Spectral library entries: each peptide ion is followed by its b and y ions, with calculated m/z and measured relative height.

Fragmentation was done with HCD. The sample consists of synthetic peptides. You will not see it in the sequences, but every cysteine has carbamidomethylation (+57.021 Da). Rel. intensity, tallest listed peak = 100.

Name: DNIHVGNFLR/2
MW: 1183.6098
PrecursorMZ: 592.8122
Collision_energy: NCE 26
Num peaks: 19
175.119 10 y1
230.077 44 b2
288.203 2 y2
343.161 7 b3
421.735 97 y7²⁺
435.271 3 y3
478.277 23 y8²⁺
480.220 48 b4
535.299 24 y9²⁺
549.314 5 y4
579.289 38 b5
606.336 100 y5
636.310 4 b6
705.404 66 y6
750.353 2 b7
842.463 65 y7
897.421 5 b8
955.547 4 y8
1010.505 3 b9

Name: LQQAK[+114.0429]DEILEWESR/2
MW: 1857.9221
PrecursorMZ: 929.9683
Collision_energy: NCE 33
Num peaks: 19
175.119 16 y1
242.150 53 b2
262.151 42 y2
370.208 25 b3
391.194 29 y3
441.246 9 b4
577.273 65 y4
683.383 7 b5
706.315 57 y5
798.410 5 b6
799.396 5 b12²⁺
819.400 83 y6
873.426 9 y13²⁺
932.484 38 y7
1061.526 51 y8
1176.553 100 y9
1418.691 57 y10
1489.728 53 y11
1617.787 23 y12

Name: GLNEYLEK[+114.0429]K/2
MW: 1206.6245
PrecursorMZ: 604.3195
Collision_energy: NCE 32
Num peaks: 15
147.113 4 y1
171.113 30 b2
285.156 26 b3
389.251 55 y2
397.724 2 y5²⁺
414.198 15 b4
462.245 8 y6²⁺
518.293 50 y3
575.809 5 y8²⁺
577.262 7 b5
631.377 83 y4
690.346 4 b6
794.441 100 y5
923.483 40 y6
1037.526 38 y7

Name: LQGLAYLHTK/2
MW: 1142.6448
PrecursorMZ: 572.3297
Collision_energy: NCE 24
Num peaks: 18
147.113 3 y1
242.150 47 b2
248.160 5 y2
299.171 14 b3
385.219 6 y3
412.255 5 b4
451.758 2 y8²⁺
483.293 3 b5
498.303 6 y4
515.788 14 y9²⁺
646.356 2 b6
661.367 12 y5
732.404 26 y6
845.488 7 y7
896.499 3 b8
902.509 100 y8
997.547 2 b9
1030.568 2 y9

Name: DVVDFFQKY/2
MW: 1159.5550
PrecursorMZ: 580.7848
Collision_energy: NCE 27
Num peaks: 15
182.081 11 y1
215.103 100 b2
310.176 28 y2
314.171 13 b3
366.689 3 y5²⁺
429.198 11 b4
438.235 10 y3
473.737 15 y7²⁺
576.266 7 b5
585.303 19 y4
723.335 5 b6
732.372 31 y5
847.398 72 y6
851.393 3 b7
946.467 94 y7